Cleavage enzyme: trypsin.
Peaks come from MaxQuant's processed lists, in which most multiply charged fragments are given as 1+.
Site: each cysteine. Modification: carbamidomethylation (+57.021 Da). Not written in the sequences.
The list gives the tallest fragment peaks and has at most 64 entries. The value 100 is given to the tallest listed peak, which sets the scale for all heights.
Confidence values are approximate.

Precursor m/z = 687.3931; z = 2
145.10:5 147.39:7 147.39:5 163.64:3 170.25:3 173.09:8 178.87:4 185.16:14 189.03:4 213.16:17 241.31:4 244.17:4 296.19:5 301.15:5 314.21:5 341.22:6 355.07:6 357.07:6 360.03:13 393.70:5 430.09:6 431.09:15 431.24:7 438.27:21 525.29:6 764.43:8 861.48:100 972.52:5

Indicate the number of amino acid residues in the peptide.
It has 14 residues.

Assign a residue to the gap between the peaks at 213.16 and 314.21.
For a gap of 101.05, the match is threonine (T), with residue mass 101.05.

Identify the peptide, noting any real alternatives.
LVTAQPPAASPPPK [0.99]

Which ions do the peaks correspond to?
244.17: y(2) | 341.22: y(3) | 438.27: y(4) | 525.29: y(5) | 764.43: y(8) | 861.48: y(9) | 431.24: y(9)(2+) | 213.16: b(2) | 314.21: b(3) | 972.52: y(10)-17 | 296.19: b(3)-18 | 185.16: a(2) | 145.10: internal-TA-28 | 173.09: internal-TA | 301.15: internal-TAQ

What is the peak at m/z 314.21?
m/z 314.21 is labelled b(3), which refers to the first 3 residues (LVT), charge 1+.

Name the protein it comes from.
Ribosome-binding protein 1-like isoform X1 (LOC113504836, A0A7E5WSG9, Trichoplusia ni), residues 287 to 300.

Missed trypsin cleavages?
No site was missed.